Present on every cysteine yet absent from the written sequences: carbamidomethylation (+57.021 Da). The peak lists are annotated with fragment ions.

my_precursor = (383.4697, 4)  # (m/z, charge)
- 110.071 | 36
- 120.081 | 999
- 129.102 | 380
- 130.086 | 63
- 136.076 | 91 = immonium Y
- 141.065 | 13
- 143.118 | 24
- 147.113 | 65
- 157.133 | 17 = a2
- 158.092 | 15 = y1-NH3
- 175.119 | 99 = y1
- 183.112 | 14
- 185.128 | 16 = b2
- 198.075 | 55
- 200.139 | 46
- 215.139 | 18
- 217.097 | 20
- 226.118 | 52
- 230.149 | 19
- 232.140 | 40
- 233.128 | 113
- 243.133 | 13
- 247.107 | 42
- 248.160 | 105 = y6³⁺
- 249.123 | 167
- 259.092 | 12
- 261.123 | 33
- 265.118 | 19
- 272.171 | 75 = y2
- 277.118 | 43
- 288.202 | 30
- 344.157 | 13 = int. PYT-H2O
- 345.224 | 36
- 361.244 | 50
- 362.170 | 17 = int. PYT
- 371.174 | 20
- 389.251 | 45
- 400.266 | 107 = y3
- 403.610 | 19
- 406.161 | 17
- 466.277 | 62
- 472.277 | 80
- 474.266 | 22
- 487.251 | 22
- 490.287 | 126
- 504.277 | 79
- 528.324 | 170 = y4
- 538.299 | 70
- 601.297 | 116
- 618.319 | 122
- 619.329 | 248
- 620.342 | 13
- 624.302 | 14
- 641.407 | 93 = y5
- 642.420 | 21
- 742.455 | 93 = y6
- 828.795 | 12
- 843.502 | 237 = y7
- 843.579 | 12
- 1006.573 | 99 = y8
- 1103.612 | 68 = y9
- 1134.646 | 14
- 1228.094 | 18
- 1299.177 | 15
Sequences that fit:
1. IADKPYTTLQKPR (confidence 99%)
Mods: none; Formula: C69H115N19O20; Theoretical neutral mass: 1529.8566 Da; Cleavages seen: 10 of 12; Source protein: Titin (A0A5K4F423); Location: 7242-7254; Organism: Schistosoma mansoni; Order taken from the database: I1-A2, D3-K4

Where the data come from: The sample was sourced from Schistosoma mansoni. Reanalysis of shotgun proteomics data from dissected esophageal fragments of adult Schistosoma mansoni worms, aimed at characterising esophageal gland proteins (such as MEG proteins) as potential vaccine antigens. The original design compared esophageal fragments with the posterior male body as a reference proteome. Sample conditions: material: esophageal fragment of adult worm; time: adult, 45 days after mouse infection. Digested with trypsin. The peptides were measured on Q Exactive HF.